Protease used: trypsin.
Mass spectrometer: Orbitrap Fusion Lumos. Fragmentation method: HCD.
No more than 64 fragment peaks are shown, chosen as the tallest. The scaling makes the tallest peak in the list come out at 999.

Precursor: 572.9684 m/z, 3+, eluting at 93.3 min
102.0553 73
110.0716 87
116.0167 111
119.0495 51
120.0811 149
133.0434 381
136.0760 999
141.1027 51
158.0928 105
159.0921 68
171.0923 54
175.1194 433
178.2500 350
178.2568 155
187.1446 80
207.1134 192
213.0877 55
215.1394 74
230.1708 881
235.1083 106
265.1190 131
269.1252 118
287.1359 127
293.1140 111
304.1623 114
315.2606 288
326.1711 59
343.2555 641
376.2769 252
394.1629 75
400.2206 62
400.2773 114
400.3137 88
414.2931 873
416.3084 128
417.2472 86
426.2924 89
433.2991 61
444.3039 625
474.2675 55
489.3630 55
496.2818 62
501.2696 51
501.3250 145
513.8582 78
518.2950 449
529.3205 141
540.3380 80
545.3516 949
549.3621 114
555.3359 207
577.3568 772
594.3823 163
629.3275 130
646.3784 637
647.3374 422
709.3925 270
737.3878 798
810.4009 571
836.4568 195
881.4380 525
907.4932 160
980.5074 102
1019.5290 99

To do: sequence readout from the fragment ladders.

The precursor at m/z 572.9684 with charge 3+ has a neutral mass of 1715.883 Da.

y series | from C-terminus | start H2O + H+ (19.018):
y1 175.1194: +156.1016 = R
y2 304.1623: +129.0429 = E
y3 417.2472: +113.0849 = L/I
y4 518.2950: +101.0478 = T
y5 647.3374: +129.0424 = E
y6 810.4009: +163.0635 = Y
y7 881.4380: +71.0371 = A
y8 980.5074: +99.0694 = V
From the last y ion to the whole peptide (MH+): 736.38 = a stretch that the mass alone does not identify

Beginning at a proton (1.007), read the b ions from the N-terminus:
b1 343.2555: +342.2482 = L/I with the terminal +229.16
b2 414.2931: +71.0376 = A
b3 577.3568: +163.0637 = Y
b4 737.3878: +160.0310 = C(+57.02)
b5 836.4568: +99.0690 = V
b6 907.4932: +71.0364 = A

The spectrum is assigned to (tmt)-IAYC(cam)VAYETIER, calculated mass 1715.876 Da. Note that the steps do not separate L from I.

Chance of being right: 99%
Fragment annotation: {"102.0553": "E immonium", "133.0434": "C(cam) immonium", "136.0760": "Y immonium", "158.0928": "y1-NH3", "175.1194": "y1", "187.1446": "int. TI-CO", "207.1134": "int. AY-CO", "215.1394": "int. TI", "230.1708": "cleaved tag", "235.1083": "int. AY", "265.1190": "int. YE-CO", "287.1359": "y2-NH3", "293.1140": "int. YE", "304.1623": "y2", "315.2606": "a1", "343.2555": "b1", "394.1629": "int. YET", "400.2206": "y3-NH3", "414.2931": "b2", "417.2472": "y3", "501.2696": "y4-NH3", "518.2950": "y4", "549.3621": "a3", "577.3568": "b3", "629.3275": "y5-H2O", "647.3374": "y5", "709.3925": "a4", "737.3878": "b4", "810.4009": "y6", "836.4568": "b5", "881.4380": "y7", "907.4932": "b6", "980.5074": "y8"}